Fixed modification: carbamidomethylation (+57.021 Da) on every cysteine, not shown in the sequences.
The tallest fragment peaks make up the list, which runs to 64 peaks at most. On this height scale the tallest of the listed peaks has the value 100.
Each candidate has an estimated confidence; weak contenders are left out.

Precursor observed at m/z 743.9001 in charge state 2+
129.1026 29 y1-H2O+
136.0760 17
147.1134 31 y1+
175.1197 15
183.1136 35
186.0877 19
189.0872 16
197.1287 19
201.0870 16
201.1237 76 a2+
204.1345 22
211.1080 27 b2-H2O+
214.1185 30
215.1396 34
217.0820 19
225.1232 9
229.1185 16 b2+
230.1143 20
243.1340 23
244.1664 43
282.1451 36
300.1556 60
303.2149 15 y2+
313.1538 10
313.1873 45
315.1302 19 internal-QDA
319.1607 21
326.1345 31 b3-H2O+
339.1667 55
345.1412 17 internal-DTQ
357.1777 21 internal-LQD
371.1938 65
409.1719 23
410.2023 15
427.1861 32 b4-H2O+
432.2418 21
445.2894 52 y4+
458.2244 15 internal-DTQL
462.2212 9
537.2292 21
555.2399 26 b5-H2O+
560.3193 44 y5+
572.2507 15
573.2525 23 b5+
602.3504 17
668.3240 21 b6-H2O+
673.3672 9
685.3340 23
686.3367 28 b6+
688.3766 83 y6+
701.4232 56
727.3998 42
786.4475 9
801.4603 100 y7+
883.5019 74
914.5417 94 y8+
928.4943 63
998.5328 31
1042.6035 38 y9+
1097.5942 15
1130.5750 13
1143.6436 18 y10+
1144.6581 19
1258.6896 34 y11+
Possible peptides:
#1 EVDTQLLQDAARK, probability 99%
Theoretical neutral mass: 1485.7787 Da; Backbone bonds with an ion: 10 of 12; From protein: U6 snRNA-associated Sm-like protein LSm2 (LSM2, Q9Y333); Position in protein: 76-88; Protein's organism: Homo sapiens; Neutral mass: 1485.786 Da

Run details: The sample under study is from Homo sapiens. Sample conditions: strain: HEK293T; material: cells; method: Q Exactive, data-dependent MS/MS. Fragmentation | HCD.